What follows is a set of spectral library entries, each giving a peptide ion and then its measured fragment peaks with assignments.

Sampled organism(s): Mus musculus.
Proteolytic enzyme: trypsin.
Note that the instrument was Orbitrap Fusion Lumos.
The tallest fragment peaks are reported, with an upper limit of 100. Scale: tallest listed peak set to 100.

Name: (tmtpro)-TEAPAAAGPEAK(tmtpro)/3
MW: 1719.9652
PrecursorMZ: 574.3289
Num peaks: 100
110.071 13
112.087 2
115.086 2 int. AA-28
120.081 2
136.075 8
141.102 5 int. AP-28
143.081 3 int. AA
155.081 12 int. GP
157.108 2
158.092 4
169.097 7 int. AP
171.076 2
173.149 2
175.119 10
181.580 2
185.092 4
186.123 2
187.071 2
187.108 4
194.647 1
197.128 2
199.107 15 int. PE-28
201.087 2 int. EA
211.155 5
226.119 2 int. AGP
227.102 17 int. PE
230.170 18
231.097 2
232.176 4
239.150 2
240.134 7 int. APA
248.194 3
256.129 2
284.124 5 int. GPE
286.104 4
295.194 3
298.139 2 int. EAP
303.674 4
305.214 27 intact tag
319.210 2
321.208 3
323.225 6
340.198 4
350.272 8
362.237 3
374.730 6 y4^2+
376.251 2
378.267 2 a1
388.288 15
394.254 3
406.262 9 b1
409.256 2
418.298 2
425.130 4
433.272 2
451.320 53 y1
453.281 2
459.267 2
461.305 3
468.277 3
507.311 4 a2
517.294 4 b2-18
521.356 2
522.327 2
522.357 43 y2
528.344 2
535.305 35 b2
548.372 6
565.364 3
578.347 9 a3
584.322 3
588.330 5 b3-18
601.350 2
605.338 2
606.342 100 b3
631.341 2
633.389 9 y3-18
651.400 24 y3
661.383 2
699.386 2
703.394 23 b4
716.412 5
746.437 8 a5
748.452 12 y4
774.432 45 b5
805.475 7 y5
817.475 2 a6
845.468 15 b6
916.505 7 b7
919.550 2
926.572 2
950.567 2
973.528 7 b8
975.564 3
976.567 9
990.546 2
991.584 5
992.591 7
993.592 32
1147.709 13
Certainty: confident, 99%

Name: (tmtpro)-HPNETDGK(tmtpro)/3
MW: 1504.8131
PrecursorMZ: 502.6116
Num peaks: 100
110.071 20 imm H
112.087 2
115.086 3
116.070 2
120.081 3
136.076 12
151.096 2
158.092 3
167.081 8
171.076 2
173.150 3
175.119 17
181.097 2
184.108 8 int. PN-28
185.092 2
195.076 5
207.643 13
212.103 26 int. PN
213.087 3
216.098 3 int. NE-28
221.640 8 b1^2+
222.157 2
226.082 2 int. NE-18
226.119 2
230.170 26
232.177 5
235.119 3
244.093 4 int. NE
248.194 10
270.166 2 b2^2+
283.144 3
288.203 4
304.230 3
304.677 10
305.214 36 intact tag
313.150 2
323.225 8
324.119 4
327.130 3
327.188 20 b3^2+
341.145 11 int. PNE
376.252 6
377.712 4
379.163 4
388.288 9
391.709 8 b4^2+
392.246 3
406.298 4
407.156 4
414.278 56 a1
441.271 5
442.273 100 b1
448.797 2
451.320 24 y1
485.807 4
493.309 3
507.338 3
508.341 42 y2
534.321 3
538.352 3
540.317 2
557.220 3 int. PNETD
562.351 2
572.181 3
605.358 3 y3-18
613.396 2
614.362 3
622.365 2
623.368 26 y3
625.374 13 a3
625.379 2
652.290 2
653.369 2 b3
675.362 2
677.321 2
700.427 2
706.404 2 y4-18
724.416 17 y4
775.473 3
782.412 2 b4
843.495 12
844.365 5
845.370 5
845.506 5
846.375 8
846.508 26
847.376 12
848.380 14
848.514 13
849.380 15
849.516 20
853.458 5 y5
907.427 2
950.473 2 y6-17
967.501 3 y6
1003.633 32
1064.554 3 y7
1194.732 3
1196.735 2
1349.850 3
Certainty: confident, 99%

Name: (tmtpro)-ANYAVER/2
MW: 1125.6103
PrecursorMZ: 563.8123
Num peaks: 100
110.071 4
112.087 4 imm R-17
115.086 2
116.070 5
136.076 15 imm Y
154.061 2
157.108 1 y1-18
158.092 8 y1-17
171.113 1
172.072 1
175.119 54 y1
176.159 1
181.588 1
186.087 2
201.123 2
221.136 1
226.119 2
227.102 2
229.118 3
230.170 11
232.177 3
235.108 3
240.098 1
244.129 1
250.117 6
269.124 7
276.047 3
278.113 10
284.070 7
285.139 2
287.137 8 y2-17
304.042 7
304.161 5 y2
305.214 10 intact tag
318.149 3
334.174 3 int. YAV
348.257 3 a1
349.151 15 int. NYA
368.193 1
375.079 3
376.251 8 b1
386.203 3 y3-17
388.287 3
396.200 1
403.230 4 y3
420.187 2
433.272 2
448.219 3 int. NYAV
450.210 5
451.320 8
470.243 3
474.267 5 y4
479.207 3
481.212 4
490.294 22 b2
495.231 3
498.237 2
526.234 2
547.233 2
552.250 4
561.333 2
566.348 3
567.268 1
568.273 2
569.275 4
620.303 2 y5-17
625.363 8 a3
637.331 8 y5
640.348 2
651.319 1
653.357 26 b3
668.344 2
681.375 2
696.399 4 a4
707.370 2 b4-17
724.394 24 b4
734.346 6 y6-17
751.373 5 y6
795.383 1
795.466 1 a5
797.386 2
814.403 2
822.408 3
823.462 5 b5
879.428 6
895.445 1
897.453 9
908.455 1
910.463 2
937.443 2
949.456 8
951.465 6
952.468 6
953.470 8
954.472 16
966.483 19
967.483 45
969.491 78
971.496 100
998.487 11
Certainty: confident, 99%